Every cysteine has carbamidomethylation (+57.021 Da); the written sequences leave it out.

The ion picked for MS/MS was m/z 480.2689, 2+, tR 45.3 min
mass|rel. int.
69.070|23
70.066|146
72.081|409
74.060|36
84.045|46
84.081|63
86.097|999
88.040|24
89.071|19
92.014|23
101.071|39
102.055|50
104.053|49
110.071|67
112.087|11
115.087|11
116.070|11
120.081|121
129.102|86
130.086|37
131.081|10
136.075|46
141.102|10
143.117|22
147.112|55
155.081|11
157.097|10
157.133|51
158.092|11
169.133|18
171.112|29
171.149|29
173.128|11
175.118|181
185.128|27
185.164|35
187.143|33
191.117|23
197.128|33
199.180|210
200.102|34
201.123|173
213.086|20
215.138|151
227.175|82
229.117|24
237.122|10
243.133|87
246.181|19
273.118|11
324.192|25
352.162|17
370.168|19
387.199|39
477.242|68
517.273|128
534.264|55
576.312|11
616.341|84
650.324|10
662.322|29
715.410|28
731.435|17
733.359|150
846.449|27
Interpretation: ILAQFPDR 0.99
Modified residues: none
Calculated mass: 958.5236 Da
Error: -0.4 ppm
Intensity explained: 52%
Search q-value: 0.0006
Source protein: Isocitrate dehydrogenase (NADP(+)) (PANT1444_LOCUS1262, A0A7S0H6H7)
Protein positions: 72-79
Species: Phaeocystis antarctica
Order not shown by the fragments: P6-D7
Fragment assignments: 175.118 [y1], 387.199 [y3], 534.264 [y4], 662.322 [y5], 733.359 [y6], 846.449 [y7], 227.175 [b2], 158.092 [y1-17], 273.118 [y2-17], 370.168 [y3-17], 199.180 [a2], 157.133 [internal LA-28], 185.128 [internal LA], 200.102 [internal AQ], 213.086 [internal PD], 70.066 [imm. P], 84.045 [imm. Q-17], 86.097 [imm. L/I], 88.040 [imm. D], 101.071 [imm. Q], 112.087 [imm. R-17], 120.081 [imm. F]

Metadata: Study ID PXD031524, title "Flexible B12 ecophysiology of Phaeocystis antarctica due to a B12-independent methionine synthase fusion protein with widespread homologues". The analysed material came from Phaeocystis antarctica. The proteins were cleaved with trypsin. Instrument used: Q Exactive.